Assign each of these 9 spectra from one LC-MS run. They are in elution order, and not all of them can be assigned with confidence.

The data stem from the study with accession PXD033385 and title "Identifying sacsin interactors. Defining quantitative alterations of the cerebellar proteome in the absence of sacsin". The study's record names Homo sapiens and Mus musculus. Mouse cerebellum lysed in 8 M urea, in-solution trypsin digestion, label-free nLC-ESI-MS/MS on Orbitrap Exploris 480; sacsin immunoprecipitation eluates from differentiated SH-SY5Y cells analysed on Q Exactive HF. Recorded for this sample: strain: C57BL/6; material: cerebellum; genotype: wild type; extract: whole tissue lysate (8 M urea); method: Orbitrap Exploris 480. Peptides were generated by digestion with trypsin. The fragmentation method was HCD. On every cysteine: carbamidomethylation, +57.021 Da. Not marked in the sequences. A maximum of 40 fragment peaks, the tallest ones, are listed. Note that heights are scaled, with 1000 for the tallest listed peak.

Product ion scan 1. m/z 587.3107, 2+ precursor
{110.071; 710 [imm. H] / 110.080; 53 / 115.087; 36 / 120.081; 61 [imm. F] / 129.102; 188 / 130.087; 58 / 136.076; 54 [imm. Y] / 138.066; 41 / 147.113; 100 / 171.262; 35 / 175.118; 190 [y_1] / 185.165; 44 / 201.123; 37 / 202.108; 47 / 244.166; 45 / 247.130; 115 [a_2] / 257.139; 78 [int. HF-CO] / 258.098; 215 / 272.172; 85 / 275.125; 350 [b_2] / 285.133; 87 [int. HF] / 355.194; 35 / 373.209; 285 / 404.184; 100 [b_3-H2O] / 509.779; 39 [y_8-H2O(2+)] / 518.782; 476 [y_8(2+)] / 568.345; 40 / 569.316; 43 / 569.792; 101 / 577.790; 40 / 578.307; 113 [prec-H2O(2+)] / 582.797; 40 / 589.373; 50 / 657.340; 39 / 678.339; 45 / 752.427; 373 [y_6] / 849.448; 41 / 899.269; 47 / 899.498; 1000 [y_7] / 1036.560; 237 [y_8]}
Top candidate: HHFYSTILR
ID confidence: near certain

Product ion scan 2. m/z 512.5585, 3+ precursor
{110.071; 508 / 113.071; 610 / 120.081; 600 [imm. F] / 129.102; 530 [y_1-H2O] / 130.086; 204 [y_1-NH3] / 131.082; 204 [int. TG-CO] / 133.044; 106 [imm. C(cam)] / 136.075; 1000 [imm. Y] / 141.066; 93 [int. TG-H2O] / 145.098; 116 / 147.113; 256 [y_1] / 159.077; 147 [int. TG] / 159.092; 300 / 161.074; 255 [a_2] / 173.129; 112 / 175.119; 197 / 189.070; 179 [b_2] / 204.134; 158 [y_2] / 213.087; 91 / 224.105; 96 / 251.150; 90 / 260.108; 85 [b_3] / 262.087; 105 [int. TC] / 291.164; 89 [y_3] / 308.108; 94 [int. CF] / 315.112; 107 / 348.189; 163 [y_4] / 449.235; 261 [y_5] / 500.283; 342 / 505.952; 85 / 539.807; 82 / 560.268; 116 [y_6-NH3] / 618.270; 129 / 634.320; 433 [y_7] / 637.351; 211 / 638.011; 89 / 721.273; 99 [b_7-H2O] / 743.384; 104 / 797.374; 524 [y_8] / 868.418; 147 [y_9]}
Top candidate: GMATCFAYGQTGSGK
ID confidence: near certain

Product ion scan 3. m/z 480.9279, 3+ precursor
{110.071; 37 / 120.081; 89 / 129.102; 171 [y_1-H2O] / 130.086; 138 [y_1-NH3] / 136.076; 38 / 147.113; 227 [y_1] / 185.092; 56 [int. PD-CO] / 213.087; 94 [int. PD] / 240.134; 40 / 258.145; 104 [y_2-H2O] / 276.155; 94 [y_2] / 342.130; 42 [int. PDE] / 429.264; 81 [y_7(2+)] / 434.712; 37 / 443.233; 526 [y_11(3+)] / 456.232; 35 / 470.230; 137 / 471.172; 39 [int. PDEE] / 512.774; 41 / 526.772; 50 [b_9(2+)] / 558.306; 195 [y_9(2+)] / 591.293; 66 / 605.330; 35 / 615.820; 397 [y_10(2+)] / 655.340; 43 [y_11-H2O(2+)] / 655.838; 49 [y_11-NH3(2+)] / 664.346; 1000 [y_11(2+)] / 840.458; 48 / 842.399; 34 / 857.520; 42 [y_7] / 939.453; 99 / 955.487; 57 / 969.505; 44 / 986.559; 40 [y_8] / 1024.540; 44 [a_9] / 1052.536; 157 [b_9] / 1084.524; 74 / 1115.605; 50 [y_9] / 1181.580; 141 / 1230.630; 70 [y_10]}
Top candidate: IPDEELRQALEK
ID confidence: near certain

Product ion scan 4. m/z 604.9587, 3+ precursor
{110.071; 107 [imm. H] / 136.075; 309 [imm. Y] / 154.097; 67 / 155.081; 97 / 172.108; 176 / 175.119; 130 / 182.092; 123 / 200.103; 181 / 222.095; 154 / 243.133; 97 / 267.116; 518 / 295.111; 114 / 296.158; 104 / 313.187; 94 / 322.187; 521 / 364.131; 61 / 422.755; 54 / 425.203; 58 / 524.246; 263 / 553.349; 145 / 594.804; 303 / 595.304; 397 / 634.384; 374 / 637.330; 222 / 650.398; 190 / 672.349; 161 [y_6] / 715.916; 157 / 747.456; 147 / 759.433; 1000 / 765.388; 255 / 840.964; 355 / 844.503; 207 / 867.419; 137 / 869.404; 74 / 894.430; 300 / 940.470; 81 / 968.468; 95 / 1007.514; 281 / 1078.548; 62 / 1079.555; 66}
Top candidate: YFMHAYNTISGHMLK
ID confidence: toss-up
Probably co-isolated: QALEQISDFR, 2+, precursor 603.81. Ions: 175.119 (y_1); 200.103 (b_2); 313.187 (b_3); 322.187 (y_2); 524.246 (y_4); 637.330 (y_5); 765.388 (y_6); 894.430 (y_7); 1007.514 (y_8); 1078.548 (y_9)

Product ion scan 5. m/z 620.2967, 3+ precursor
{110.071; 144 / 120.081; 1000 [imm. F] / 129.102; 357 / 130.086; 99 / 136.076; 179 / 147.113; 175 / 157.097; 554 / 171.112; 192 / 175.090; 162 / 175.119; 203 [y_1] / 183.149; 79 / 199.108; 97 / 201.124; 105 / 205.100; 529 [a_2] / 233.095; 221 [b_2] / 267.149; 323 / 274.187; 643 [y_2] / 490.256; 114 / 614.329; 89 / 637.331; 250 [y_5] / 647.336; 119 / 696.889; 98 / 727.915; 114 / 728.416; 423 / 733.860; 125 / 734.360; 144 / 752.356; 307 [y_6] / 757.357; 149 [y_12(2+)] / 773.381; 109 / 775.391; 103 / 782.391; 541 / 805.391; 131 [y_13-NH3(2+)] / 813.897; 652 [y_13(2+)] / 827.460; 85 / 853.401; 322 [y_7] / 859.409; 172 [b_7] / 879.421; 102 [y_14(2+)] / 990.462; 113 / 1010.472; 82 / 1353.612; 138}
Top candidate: TMLERNNFTDFTDVR
ID confidence: near certain

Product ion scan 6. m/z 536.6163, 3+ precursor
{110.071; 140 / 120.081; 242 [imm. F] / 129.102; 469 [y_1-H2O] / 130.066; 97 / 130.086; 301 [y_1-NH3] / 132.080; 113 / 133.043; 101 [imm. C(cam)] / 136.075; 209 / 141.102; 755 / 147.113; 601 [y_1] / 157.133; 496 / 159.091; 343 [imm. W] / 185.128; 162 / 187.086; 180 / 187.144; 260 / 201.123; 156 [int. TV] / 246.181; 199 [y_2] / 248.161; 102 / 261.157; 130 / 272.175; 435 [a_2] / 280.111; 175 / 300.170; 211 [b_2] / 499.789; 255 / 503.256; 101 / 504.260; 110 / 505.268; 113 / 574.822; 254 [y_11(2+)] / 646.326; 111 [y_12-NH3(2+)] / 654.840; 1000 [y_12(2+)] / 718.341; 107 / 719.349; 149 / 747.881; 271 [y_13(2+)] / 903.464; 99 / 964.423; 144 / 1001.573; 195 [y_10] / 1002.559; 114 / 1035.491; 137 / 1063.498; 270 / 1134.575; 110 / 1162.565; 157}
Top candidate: LWCFTVDRGAGVVK
ID confidence: very likely

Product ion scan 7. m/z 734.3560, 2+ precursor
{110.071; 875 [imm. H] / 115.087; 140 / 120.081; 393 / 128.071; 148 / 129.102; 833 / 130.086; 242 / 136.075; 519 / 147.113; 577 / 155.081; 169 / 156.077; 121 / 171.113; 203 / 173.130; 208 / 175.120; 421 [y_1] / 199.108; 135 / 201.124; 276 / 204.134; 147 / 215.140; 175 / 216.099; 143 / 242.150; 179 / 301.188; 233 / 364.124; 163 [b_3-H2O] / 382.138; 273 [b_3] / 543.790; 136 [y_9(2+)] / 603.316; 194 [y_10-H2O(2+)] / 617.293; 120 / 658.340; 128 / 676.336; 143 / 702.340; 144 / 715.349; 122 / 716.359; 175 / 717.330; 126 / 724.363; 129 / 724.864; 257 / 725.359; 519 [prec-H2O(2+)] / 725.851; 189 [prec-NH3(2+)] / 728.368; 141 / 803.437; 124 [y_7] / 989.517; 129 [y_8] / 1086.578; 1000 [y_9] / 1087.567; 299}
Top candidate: EDHPWMVVEGIR
ID confidence: very likely

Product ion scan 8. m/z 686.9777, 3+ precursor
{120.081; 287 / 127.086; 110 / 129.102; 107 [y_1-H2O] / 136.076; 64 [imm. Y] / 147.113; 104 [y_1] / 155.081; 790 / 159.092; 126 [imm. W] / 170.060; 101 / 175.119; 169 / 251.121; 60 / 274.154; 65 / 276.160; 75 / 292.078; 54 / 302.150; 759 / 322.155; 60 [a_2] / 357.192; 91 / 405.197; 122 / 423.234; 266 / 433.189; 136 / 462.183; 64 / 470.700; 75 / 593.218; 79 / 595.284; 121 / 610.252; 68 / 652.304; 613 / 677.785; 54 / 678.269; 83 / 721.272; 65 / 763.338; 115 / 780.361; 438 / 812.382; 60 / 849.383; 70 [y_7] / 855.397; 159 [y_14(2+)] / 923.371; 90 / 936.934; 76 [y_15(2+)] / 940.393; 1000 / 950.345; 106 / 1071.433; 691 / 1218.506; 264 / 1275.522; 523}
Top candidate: WYSPRDYIEEEVTDEK
ID confidence: very likely

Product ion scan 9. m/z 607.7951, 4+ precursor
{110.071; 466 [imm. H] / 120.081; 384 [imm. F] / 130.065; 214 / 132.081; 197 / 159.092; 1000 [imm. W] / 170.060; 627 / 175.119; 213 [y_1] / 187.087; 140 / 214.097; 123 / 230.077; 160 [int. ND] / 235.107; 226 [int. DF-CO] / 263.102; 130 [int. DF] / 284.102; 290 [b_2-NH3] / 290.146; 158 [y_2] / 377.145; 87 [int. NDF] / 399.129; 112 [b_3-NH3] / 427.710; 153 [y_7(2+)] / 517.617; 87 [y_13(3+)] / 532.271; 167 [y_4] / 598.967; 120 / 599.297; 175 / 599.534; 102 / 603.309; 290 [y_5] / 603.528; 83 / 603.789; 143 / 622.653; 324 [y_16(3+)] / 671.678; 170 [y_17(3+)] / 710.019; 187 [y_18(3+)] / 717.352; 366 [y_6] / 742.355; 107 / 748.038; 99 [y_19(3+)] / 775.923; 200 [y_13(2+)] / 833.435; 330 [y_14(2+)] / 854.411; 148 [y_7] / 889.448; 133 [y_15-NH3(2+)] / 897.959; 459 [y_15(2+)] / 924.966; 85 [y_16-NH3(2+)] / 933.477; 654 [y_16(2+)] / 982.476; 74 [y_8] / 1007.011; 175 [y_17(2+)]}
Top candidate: WNDFAEDSLRVIQHNALEDR
ID confidence: near certain